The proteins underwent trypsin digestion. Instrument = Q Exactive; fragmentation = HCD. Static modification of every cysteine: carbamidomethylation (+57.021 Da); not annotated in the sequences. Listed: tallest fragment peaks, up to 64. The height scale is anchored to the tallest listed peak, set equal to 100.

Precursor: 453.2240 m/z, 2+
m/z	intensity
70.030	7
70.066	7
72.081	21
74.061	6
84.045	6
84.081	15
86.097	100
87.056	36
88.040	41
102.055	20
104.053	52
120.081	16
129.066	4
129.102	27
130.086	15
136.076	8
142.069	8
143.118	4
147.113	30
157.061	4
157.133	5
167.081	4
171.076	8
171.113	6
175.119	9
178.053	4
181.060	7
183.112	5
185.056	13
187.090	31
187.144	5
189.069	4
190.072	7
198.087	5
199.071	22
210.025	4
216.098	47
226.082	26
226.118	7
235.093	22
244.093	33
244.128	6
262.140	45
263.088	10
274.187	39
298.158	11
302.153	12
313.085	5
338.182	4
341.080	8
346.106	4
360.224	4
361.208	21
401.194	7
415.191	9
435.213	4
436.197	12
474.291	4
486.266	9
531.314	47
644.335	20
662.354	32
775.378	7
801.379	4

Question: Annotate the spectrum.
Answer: {"immonium V": 72.081, "immonium E-H2O": 84.045, "immonium K-NH3": 84.081, "immonium L/I": 86.097, "a1+": 87.056, "immonium D": 88.040, "immonium E": 102.055, "immonium M": 104.053, "y1-H2O+": 129.102, "y1-NH3+": 130.086, "internal-GL-CO": 143.118, "y1+": 147.113, "internal-GL": 171.113, "internal-MG": 189.069, "a2+": 216.098, "b2-H2O+": 226.082, "b2+": 244.093, "y2-H2O+": 244.128, "y2+": 262.140, "internal-MGL": 302.153, "y3+": 361.208, "y4+": 474.291, "y5+": 531.314, "y6+": 662.354}

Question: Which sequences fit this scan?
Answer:
* NEMGLVDK	99%

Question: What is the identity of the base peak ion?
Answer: The signal at m/z 86.097 corresponds to immonium L/I, namely the immonium ion of leucine or isoleucine.